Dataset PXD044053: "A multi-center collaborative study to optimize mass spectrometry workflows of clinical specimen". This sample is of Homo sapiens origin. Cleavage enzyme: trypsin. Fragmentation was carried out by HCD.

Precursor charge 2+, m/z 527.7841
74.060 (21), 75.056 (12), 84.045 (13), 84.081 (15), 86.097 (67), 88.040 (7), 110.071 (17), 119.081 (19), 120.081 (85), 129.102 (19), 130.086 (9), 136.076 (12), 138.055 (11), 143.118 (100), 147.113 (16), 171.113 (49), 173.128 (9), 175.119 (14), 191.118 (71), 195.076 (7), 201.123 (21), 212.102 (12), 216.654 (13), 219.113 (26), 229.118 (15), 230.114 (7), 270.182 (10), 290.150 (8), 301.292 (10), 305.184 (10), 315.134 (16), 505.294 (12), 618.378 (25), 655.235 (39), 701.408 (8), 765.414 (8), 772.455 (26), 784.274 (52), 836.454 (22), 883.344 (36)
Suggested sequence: AFAM(ox)LSLGTK (prob. 0.99)
Chemical formula: C47H79N11O14S | Theoretical neutral mass: 1053.5529 Da | Bonds covered: 6 of 9 | Peptide ends: one end was not made by the enzyme
What each peak is: 147.113 (y1), 305.184 (y3), 505.294 (y5), 618.378 (y6), 765.414 (y7), 836.454 (y8), 219.113 (b2), 290.150 (b3), 129.102 (y1-H2O), 130.086 (y1-NH3), 772.455 (y8-CH4SO), 191.118 (a2), 74.060 (imm. T), 84.081 (imm. K-NH3), 86.097 (imm. L/I), 120.081 (imm. F)